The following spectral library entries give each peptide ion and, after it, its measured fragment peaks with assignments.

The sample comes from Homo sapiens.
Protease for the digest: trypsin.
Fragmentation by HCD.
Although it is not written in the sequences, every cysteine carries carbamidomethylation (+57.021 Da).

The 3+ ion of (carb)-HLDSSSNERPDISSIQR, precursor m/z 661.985
181.071 25 b1+
223.155 12
249.134 10
251.149 16
294.155 8 b2+
363.197 5
366.176 3
392.155 22
478.225 4
479.189 3
536.299 6 y9++
590.325 4 y5+
619.773 4
629.306 7
632.760 3 b11-NH3++
641.644 5
641.897 15
642.306 12
642.807 52
644.295 3
647.650 100
648.897 7
650.305 12
656.310 80 parent-NH3+++
701.354 8 y12++
703.408 13 y6+
744.871 15 y13++
762.374 7
779.880 4 y14-NH3++
788.387 64 y14++
837.388 5 y15-NH3++
845.900 85 y15++
861.447 4
893.930 4 y16-NH3++
902.442 72 y16++
915.487 11 y8+
921.475 3
1144.531 8
1177.494 7
1187.624 11
Estimated confidence: very strong

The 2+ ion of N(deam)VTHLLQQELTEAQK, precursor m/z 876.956
129.102 31 y1-H2O+
136.076 32
147.113 26 y1+
215.103 16 b2+
239.115 15 int. TH
251.151 17 int. HL
257.162 16 y2-H2O+
258.145 21 y2-NH3+
275.171 15 y2+
346.209 40 y3+
425.216 21 a4+
435.197 29 b4-H2O+
453.210 86 b4+
475.251 19 y4+
538.299 30 a5+
566.294 94 b5+
576.299 38 y5+
602.277 41
679.377 41 b6+
689.383 20 y6+
715.360 30
719.389 45 y12++
769.913 23 y13++
772.369 18
807.436 28 b7+
818.427 23 y7+
868.451 32 parent-NH3++
935.496 19 b8+
946.484 33 y8+
975.519 16
1045.486 18
1057.516 30 y9-NH3+
1064.537 38 b9+
1074.542 57 y9+
1177.624 27 b10+
1187.627 100 y10+
1199.649 15
1300.714 63 y11+
1403.643 23
1478.746 19 b13+
Estimated confidence: very strong